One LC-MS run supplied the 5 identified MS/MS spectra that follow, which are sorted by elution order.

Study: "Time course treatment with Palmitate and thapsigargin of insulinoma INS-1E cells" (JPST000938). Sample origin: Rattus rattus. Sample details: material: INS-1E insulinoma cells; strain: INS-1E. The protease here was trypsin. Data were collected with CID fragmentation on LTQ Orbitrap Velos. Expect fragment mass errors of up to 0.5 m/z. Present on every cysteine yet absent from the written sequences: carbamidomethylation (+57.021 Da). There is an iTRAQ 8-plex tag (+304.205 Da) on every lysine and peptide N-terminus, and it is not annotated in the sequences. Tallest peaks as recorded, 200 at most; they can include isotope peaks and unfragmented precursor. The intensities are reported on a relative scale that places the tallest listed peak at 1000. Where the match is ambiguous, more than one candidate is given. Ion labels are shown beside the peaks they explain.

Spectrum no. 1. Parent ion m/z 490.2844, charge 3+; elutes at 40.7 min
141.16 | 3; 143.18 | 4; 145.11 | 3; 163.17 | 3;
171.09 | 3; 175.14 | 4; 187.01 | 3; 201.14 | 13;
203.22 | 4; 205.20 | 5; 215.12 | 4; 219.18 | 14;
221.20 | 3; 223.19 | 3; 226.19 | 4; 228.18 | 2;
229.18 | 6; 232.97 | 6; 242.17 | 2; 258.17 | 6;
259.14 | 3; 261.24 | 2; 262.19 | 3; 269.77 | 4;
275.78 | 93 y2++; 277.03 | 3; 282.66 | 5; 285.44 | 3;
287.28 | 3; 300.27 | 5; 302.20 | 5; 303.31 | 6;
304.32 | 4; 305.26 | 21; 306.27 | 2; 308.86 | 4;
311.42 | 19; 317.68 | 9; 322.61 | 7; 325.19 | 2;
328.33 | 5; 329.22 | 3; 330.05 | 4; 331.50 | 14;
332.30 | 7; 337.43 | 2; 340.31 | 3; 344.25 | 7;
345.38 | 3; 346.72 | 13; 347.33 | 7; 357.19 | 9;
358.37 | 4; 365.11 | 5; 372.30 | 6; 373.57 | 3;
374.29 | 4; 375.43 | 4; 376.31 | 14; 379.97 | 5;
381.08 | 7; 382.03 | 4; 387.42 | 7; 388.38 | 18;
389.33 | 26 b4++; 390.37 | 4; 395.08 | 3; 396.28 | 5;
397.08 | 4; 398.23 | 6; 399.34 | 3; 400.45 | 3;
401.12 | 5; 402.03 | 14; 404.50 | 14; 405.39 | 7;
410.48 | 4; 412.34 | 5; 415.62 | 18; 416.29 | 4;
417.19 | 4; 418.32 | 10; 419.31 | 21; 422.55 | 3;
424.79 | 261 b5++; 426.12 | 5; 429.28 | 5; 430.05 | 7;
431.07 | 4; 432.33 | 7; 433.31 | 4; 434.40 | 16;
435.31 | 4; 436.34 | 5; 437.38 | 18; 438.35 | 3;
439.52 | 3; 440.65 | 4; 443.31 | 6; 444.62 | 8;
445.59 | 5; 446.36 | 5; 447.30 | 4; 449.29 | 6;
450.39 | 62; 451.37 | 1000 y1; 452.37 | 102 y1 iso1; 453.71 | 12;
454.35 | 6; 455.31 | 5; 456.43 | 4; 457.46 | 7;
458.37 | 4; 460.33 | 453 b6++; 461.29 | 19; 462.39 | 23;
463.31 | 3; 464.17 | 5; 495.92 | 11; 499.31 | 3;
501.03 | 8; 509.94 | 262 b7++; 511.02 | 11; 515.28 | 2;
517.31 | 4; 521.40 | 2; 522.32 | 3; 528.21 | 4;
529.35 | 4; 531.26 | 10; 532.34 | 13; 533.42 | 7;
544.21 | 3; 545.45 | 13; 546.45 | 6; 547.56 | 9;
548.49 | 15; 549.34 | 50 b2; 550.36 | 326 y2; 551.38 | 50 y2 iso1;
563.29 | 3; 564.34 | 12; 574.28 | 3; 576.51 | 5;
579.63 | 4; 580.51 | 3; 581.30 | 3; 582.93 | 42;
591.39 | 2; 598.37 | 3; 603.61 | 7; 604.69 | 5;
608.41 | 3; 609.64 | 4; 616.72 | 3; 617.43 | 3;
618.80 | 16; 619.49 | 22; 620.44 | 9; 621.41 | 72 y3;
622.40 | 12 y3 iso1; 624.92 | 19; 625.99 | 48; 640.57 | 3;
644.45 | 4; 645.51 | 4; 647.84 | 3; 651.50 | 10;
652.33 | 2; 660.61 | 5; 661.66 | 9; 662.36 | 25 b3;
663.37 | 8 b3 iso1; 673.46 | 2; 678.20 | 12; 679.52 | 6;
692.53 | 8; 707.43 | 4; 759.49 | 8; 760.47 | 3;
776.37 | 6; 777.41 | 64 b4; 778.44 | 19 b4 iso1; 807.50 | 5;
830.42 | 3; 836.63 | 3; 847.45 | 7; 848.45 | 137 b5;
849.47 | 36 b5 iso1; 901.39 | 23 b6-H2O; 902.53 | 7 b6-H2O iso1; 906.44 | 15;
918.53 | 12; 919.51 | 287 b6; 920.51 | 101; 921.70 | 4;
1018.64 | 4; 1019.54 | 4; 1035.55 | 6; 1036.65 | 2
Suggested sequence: EDIDAAVK
Estimated probability: 0.99
Other candidates: none
Calculated monoisotopic mass: 1467.8394 Da
Precursor mass error: -5.5 ppm
Intensity explained: 71%

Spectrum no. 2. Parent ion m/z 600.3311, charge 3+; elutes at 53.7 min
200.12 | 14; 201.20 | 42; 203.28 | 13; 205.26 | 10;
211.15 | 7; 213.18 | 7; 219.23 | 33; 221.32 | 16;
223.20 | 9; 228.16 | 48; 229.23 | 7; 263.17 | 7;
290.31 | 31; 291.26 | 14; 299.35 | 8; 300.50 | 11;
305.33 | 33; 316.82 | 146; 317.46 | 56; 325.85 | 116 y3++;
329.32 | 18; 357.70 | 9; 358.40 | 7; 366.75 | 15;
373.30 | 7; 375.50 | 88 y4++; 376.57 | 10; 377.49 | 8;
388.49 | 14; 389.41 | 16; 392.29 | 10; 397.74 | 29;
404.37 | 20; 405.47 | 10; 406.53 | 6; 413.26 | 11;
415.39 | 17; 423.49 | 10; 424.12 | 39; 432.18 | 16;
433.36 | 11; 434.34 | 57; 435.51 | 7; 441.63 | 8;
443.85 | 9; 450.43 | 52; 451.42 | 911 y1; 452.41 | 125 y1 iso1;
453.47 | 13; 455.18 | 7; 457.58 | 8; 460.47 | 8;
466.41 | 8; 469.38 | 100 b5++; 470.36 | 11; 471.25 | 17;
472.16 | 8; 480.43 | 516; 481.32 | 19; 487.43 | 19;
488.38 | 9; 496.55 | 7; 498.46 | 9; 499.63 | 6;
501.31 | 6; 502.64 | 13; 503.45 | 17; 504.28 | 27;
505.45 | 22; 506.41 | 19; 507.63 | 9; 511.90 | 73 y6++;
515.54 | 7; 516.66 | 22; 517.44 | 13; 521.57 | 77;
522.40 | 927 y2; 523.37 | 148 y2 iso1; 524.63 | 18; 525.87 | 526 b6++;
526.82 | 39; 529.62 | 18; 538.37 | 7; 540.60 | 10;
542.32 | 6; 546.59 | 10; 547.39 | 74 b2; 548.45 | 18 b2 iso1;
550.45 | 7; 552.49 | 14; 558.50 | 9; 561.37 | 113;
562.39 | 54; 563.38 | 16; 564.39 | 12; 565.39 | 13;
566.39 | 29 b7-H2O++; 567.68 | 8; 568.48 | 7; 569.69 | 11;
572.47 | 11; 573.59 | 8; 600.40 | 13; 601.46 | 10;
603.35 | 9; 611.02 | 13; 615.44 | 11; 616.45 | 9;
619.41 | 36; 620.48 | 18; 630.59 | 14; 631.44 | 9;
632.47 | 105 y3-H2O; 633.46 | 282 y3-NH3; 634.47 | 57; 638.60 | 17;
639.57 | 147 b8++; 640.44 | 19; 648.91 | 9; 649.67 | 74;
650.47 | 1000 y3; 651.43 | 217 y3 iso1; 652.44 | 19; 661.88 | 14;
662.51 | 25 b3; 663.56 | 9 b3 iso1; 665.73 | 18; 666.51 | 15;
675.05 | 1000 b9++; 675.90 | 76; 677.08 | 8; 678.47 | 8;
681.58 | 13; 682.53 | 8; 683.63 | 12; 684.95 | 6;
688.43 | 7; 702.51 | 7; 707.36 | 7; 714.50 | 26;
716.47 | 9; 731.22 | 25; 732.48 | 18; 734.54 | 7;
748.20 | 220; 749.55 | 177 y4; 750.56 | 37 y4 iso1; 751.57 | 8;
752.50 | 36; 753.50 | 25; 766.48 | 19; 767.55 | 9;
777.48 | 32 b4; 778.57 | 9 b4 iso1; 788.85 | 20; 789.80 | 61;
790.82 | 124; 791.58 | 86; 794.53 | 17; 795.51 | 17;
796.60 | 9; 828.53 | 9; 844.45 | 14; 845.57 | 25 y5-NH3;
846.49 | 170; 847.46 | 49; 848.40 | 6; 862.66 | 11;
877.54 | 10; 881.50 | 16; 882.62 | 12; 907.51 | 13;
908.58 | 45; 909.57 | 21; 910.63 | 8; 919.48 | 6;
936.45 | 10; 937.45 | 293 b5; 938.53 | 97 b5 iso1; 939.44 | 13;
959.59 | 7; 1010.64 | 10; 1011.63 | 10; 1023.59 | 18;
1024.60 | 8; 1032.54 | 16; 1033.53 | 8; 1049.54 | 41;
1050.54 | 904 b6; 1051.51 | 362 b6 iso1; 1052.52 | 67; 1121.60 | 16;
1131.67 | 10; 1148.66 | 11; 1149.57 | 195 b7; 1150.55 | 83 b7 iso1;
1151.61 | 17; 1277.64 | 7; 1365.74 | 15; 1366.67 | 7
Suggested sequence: EIDDCLVQAK
Estimated probability: 0.99
Other candidates: none
Calculated monoisotopic mass: 1797.9756 Da
Precursor mass error: -2.3 ppm
Intensity explained: 66%

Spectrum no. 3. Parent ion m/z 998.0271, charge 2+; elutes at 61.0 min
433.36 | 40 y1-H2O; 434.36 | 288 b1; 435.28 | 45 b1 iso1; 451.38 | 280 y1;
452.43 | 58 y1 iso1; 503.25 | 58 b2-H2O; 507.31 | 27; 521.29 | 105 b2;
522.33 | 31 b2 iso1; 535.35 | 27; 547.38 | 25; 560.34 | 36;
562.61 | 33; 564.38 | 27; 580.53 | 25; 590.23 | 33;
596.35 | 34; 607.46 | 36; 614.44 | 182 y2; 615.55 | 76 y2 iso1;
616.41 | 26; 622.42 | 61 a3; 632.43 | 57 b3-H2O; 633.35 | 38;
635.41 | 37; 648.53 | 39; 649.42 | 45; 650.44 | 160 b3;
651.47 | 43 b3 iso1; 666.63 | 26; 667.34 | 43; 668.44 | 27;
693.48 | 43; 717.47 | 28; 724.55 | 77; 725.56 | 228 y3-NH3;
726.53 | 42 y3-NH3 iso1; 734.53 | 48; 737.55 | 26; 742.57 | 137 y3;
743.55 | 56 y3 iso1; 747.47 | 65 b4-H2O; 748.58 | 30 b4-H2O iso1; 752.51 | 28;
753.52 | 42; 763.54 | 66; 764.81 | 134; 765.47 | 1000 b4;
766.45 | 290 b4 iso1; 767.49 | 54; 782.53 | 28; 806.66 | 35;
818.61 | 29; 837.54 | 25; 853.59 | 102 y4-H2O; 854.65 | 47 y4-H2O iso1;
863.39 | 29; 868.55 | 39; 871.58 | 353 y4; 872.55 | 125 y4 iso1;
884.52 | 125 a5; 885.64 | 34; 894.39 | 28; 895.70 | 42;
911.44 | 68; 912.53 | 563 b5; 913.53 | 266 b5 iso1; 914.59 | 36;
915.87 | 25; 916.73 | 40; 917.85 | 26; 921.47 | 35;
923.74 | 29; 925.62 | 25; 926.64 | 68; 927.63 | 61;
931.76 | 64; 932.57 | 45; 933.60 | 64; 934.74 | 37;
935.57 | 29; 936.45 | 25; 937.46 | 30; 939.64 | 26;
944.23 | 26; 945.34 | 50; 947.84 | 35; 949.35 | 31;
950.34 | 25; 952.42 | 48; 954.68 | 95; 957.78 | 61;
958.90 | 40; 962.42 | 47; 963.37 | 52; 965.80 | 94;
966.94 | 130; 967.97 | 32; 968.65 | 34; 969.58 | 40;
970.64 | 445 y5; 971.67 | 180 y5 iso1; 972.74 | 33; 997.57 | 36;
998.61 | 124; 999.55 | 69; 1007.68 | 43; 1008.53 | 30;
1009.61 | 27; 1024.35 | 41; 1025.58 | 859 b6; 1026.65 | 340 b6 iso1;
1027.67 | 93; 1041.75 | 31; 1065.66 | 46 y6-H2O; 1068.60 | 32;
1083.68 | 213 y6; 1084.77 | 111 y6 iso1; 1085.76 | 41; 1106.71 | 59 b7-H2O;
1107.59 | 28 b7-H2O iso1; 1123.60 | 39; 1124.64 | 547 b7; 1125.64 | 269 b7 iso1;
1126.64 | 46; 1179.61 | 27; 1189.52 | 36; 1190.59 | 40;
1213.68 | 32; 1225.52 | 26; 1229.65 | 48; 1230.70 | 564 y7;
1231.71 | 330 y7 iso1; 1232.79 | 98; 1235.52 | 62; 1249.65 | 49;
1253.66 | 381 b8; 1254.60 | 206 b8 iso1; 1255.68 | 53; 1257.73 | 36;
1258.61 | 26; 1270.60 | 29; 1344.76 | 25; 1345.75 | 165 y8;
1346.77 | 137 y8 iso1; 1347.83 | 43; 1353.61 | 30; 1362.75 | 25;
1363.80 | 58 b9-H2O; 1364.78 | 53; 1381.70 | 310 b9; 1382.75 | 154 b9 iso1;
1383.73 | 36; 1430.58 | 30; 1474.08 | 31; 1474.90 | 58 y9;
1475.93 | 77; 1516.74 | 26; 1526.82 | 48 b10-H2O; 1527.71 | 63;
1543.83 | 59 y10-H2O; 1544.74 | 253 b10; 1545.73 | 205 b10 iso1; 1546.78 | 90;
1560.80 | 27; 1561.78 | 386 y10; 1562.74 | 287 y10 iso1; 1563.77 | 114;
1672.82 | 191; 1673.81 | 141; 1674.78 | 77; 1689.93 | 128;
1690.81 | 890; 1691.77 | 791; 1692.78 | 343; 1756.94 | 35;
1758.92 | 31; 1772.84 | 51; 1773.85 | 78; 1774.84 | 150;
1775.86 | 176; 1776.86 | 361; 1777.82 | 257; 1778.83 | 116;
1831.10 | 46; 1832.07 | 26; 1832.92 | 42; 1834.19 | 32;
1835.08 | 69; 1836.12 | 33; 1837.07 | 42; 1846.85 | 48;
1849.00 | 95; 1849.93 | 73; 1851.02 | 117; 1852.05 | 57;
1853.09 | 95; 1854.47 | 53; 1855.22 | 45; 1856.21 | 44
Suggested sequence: ESEDFIVEQYK
Estimated probability: 0.99
Other candidates: none
Calculated monoisotopic mass: 1994.0458 Da
Precursor mass error: -3.1 ppm
Intensity explained: 55%

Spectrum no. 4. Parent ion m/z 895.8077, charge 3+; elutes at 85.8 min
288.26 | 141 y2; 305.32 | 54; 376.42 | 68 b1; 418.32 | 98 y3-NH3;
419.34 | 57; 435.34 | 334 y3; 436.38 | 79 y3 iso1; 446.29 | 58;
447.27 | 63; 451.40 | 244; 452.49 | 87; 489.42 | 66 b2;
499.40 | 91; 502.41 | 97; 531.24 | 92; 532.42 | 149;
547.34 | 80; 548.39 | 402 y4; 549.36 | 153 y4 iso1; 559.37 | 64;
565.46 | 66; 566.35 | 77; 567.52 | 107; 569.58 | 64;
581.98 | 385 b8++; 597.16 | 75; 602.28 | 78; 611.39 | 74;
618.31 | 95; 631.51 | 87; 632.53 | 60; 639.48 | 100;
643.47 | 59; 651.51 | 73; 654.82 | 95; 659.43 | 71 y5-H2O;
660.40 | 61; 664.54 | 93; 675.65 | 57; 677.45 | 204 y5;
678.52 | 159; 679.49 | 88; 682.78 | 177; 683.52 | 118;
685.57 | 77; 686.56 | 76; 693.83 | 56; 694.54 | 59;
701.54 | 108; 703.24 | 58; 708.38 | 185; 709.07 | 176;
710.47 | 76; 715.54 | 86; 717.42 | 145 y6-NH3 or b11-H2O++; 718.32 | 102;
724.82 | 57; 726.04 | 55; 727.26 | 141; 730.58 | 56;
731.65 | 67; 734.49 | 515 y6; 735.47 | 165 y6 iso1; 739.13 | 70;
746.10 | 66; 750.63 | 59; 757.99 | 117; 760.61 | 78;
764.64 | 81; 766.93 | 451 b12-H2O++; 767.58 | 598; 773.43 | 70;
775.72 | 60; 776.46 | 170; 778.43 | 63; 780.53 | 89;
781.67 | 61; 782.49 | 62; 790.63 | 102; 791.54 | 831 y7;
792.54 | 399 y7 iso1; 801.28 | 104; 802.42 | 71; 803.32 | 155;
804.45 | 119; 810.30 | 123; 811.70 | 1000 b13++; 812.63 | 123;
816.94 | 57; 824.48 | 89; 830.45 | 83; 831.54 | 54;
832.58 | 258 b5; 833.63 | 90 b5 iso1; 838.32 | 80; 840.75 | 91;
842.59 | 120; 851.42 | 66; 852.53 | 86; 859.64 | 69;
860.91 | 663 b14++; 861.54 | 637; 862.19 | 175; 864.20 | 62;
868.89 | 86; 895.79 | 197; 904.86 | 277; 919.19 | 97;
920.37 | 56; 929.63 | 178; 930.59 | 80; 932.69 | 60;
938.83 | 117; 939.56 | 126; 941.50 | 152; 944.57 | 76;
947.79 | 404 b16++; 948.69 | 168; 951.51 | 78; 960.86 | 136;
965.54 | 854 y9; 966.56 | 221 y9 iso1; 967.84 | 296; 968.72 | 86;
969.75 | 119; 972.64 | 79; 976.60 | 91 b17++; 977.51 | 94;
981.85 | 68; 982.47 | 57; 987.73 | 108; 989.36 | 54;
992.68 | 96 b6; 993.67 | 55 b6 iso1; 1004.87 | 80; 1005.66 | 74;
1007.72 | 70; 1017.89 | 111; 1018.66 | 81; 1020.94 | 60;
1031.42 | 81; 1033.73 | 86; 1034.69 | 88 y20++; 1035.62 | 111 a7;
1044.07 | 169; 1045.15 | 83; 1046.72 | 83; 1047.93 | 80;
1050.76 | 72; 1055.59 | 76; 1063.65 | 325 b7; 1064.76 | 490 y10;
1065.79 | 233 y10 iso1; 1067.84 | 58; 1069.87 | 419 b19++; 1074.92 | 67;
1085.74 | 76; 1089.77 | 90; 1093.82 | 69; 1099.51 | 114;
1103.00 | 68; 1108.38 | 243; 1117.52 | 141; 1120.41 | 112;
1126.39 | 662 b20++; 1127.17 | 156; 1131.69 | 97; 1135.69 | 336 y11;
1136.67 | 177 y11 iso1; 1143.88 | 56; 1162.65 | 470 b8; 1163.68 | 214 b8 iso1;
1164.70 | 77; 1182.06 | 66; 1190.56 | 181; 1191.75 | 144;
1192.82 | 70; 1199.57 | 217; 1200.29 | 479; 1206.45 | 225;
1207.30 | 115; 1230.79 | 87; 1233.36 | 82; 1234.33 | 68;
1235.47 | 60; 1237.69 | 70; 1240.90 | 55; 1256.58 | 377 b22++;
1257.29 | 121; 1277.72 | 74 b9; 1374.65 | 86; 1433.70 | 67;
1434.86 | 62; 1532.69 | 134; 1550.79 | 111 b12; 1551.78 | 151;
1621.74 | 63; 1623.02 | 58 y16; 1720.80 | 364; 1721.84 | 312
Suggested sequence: AIETLCAVDSSVAVSSGGELFLR
Estimated probability: 0.99
Other candidates: none
Calculated monoisotopic mass: 2684.3998 Da
Precursor mass error: +0.6 ppm
Intensity explained: 42%

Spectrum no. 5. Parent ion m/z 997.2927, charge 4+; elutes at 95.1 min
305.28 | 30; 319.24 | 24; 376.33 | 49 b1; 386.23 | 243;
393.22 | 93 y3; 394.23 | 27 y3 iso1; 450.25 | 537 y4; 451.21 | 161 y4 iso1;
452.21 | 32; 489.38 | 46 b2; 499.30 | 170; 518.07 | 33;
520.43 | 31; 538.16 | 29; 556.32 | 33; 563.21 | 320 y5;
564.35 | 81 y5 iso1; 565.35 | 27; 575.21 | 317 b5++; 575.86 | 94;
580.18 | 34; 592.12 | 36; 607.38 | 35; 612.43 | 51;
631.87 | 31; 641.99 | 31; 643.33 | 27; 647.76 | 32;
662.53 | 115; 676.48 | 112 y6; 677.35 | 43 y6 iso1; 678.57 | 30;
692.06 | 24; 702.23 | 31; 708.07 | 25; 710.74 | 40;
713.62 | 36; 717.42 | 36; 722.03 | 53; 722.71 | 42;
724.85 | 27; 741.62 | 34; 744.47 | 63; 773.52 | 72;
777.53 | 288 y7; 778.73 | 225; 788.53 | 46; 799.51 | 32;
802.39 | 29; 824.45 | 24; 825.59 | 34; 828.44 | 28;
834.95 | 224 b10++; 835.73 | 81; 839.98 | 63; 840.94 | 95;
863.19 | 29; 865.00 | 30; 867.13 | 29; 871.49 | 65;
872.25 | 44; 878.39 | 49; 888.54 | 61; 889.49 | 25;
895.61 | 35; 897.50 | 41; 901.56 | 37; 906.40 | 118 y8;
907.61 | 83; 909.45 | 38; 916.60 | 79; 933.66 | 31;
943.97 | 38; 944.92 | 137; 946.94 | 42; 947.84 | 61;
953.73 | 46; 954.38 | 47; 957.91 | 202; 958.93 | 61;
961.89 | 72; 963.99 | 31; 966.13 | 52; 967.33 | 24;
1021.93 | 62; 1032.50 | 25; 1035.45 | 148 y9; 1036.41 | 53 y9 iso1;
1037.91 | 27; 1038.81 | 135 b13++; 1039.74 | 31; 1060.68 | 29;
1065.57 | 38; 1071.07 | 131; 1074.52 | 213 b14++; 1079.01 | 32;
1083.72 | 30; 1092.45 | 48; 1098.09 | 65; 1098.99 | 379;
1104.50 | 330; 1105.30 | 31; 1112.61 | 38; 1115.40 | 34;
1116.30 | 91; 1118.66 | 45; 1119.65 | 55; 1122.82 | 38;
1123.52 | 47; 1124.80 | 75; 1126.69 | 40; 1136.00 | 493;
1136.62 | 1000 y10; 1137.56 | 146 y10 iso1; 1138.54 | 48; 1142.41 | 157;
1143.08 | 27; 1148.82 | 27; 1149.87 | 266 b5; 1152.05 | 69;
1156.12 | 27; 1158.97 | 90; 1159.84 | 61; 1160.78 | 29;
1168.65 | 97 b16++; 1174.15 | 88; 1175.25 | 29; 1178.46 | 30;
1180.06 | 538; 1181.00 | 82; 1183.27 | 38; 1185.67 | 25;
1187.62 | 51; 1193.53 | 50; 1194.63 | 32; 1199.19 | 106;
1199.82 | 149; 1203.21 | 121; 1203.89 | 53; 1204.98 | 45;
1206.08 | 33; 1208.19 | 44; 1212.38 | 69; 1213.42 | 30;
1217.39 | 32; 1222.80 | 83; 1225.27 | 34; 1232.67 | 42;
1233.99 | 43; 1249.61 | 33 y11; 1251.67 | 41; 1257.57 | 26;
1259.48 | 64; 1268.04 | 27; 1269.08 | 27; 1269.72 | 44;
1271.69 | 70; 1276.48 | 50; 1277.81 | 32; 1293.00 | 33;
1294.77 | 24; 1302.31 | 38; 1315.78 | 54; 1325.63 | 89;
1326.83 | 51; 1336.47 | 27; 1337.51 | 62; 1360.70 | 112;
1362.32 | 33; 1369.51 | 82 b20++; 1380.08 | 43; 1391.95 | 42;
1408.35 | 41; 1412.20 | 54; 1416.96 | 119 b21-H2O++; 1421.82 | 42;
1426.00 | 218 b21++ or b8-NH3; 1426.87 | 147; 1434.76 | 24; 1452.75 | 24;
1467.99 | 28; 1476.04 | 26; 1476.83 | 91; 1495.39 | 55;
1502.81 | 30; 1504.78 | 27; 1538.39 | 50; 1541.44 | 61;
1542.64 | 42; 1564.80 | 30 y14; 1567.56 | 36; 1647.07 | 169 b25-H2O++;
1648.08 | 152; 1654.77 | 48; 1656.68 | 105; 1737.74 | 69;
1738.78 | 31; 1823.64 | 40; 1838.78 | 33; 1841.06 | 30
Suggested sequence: AILKDPPVILYDEATSSLDSITEETILGAM[Oxidation]R
Estimated probability: 0.99
Other candidates: none
Calculated monoisotopic mass: 3985.1431 Da
Precursor mass error: -0.3 ppm
Intensity explained: 32%